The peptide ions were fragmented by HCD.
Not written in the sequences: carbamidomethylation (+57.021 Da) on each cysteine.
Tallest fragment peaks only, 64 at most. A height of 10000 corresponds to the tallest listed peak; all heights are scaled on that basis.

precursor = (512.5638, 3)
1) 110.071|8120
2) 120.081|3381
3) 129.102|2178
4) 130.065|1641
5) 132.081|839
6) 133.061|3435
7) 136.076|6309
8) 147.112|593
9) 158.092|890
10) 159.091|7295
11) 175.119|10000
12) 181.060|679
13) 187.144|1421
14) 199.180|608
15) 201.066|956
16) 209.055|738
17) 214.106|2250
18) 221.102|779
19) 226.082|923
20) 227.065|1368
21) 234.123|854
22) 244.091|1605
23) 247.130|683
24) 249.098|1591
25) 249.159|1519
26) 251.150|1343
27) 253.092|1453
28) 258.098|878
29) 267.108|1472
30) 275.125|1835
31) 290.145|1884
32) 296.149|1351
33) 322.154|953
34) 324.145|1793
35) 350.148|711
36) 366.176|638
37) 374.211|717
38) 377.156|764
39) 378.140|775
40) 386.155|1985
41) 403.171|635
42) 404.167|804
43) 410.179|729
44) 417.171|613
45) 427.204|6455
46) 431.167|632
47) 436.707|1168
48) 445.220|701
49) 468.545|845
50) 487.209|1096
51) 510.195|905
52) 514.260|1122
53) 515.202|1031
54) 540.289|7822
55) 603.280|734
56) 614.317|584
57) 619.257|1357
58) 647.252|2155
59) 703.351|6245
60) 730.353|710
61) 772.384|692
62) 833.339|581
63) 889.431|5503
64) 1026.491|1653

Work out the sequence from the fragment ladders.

With a charge of 3+, the precursor at m/z 512.5638 amounts to 1534.670 Da as a neutral molecule.

y series | from C-terminus | start H2O + H+ (19.018):
y1 175.119: +156.101 = R
y2 290.145: +115.026 = D
y3 427.204: +137.059 = H
y4 540.289: +113.085 = L/I
y5 703.351: +163.062 = Y
y6 889.431: +186.080 = W
y7 1026.491: +137.060 = H
Taking the last y ion from MH+ leaves 509.19 = residues not identified by this step

The b ladder begins at 1.007 (a proton) and is read from the N-terminus:
b2 244.091: +243.084 = a gap that fits D + Q, or E + N, or G + W (order open)
b4 510.195: +266.104 = a gap that fits E + H (order open)
b5 647.252: +137.057 = H
b6 833.339: +186.087 = W

Reading, N- to C-terminus: <243.084><266.104>HWYLHDR (unresolved stretches are given as masses). Any L could be I.

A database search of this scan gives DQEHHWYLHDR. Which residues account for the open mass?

DQ weighs 243.086, for the gap of 243.084.
EH weighs 266.102, for the gap of 266.104.
Its calculated mass is 1534.670 Da, and the precursor gives 1534.670.

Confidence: 0.99
Fragment annotation: y1 (175.119), H immonium (110.071), y4 (540.289), W immonium (159.091), y3 (427.204), Y immonium (136.076), y5 (703.351), y6 (889.431), y3^2 (214.106), b5 (647.252), int. EHH-H2O (386.155), y2 (290.145), int. HH (275.125), int. HW (324.145), y7 (1026.491), b2 (244.091), int. EH-H2O (249.098), int. EH (267.108), int. HD (253.092), b2-NH3 (227.065), a5 (619.257), int. HW-CO (296.149), int. LH (251.150), y6-NH3^2 (436.707), int. HWY (487.209), int. WY-CO (322.154), b2-H2O (226.082), b4 (510.195), y1-NH3 (158.092), int. EHH (404.167), y3-NH3 (410.179), int. WY (350.148), y6^2 (445.220), int. HH-CO (247.130), int. LHD (366.176), b6^2 (417.171), b6 (833.339)